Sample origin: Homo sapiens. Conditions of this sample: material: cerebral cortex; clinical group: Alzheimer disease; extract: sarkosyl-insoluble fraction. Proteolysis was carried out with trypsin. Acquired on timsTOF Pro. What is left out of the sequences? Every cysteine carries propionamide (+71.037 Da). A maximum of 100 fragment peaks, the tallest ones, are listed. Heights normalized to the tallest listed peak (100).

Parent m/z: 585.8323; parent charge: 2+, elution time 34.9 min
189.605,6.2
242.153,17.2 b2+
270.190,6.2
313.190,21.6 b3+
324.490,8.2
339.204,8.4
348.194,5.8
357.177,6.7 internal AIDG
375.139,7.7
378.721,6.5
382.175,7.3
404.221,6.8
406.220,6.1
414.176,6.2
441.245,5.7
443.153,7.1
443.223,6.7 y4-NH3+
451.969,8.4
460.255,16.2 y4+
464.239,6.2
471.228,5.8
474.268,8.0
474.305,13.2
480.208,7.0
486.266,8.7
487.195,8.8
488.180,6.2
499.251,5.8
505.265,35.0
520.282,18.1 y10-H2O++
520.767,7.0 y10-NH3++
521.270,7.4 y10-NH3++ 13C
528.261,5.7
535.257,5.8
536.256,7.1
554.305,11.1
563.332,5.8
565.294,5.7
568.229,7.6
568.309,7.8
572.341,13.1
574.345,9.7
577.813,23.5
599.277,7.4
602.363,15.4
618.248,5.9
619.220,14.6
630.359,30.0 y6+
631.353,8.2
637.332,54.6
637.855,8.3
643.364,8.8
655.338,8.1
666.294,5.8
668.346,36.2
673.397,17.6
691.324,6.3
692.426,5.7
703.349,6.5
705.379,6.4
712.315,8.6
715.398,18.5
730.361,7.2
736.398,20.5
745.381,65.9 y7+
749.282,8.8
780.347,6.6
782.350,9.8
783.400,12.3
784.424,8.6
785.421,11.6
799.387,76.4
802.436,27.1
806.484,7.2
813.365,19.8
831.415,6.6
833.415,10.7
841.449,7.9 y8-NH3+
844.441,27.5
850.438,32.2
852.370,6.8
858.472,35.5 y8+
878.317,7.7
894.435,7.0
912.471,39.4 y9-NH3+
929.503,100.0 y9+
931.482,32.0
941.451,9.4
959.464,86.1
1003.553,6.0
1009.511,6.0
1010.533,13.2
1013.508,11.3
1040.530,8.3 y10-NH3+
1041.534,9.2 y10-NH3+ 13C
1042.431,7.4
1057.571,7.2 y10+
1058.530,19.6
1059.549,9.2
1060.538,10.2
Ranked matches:
  IQAIDGINAQK (confidence 99%)
Mods: none | Calculated monoisotopic mass: 1169.6404 Da | Precursor mass error: +8.2 ppm | Protein match: Adenylate cyclase type 2 (ADCY2, Q08462) | Species: Homo sapiens | Cleavage: one end was not made by the enzyme | Order not fixed by the main ion series: G6-I7, N8-K11